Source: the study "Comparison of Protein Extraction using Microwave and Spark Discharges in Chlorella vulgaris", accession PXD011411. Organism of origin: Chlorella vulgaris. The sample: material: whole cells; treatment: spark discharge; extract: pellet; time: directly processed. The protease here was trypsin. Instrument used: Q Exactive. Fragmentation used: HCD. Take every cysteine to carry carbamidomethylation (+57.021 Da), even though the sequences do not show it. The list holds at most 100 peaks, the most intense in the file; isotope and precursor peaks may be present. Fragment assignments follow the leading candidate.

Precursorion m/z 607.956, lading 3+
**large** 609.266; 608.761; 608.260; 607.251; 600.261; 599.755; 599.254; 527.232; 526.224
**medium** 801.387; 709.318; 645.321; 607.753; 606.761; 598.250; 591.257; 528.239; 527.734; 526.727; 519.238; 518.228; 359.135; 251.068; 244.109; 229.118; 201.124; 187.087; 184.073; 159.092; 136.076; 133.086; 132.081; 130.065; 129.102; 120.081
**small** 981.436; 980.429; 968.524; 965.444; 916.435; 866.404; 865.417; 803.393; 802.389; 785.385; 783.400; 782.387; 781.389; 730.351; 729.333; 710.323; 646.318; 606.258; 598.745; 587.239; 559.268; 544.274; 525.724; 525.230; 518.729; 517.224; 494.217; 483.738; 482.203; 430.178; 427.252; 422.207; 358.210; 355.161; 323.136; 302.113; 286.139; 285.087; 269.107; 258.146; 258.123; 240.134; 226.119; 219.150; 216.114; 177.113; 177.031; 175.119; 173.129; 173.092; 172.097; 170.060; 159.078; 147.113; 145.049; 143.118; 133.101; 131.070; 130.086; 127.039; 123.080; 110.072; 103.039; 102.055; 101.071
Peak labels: 147.113 y1; 422.207 y3; 709.318 y6; 355.161 y6 2+; 865.417 y8; 980.429 y9; 244.109 b2; 359.135 b3; 729.333 b6; 129.102 y1-H2O; 130.086 y1-NH3; 258.146 y2-NH3; 358.210 y3-CH4SO; 544.274 y5-CH4SO; 645.321 y6-CH4SO; 916.435 y9-CH4SO; 482.203 y9-NH3 2+; 216.114 a2; 101.071 imm Q; 102.055 imm E; 159.092 imm W; 646.318 y6-CH4SO isotope; 710.323 y6 isotope; 981.436 y9 isotope
Rank 1: GWDLAWIDGVTGEM[Oxidation]QK
Estimated confidence: 0.98
Mods: oxidation on M14
Calculated monoisotopic mass: 1820.8403 Da
Explained intensity: 11%
Bond coverage: 8 of 15
Species: Chlorella vulgaris
Precursor neutral mass: 1820.846 Da
Residues the ladder does not order: G1-W2, L4-W6, G9-V10, T11-E13, M14-Q15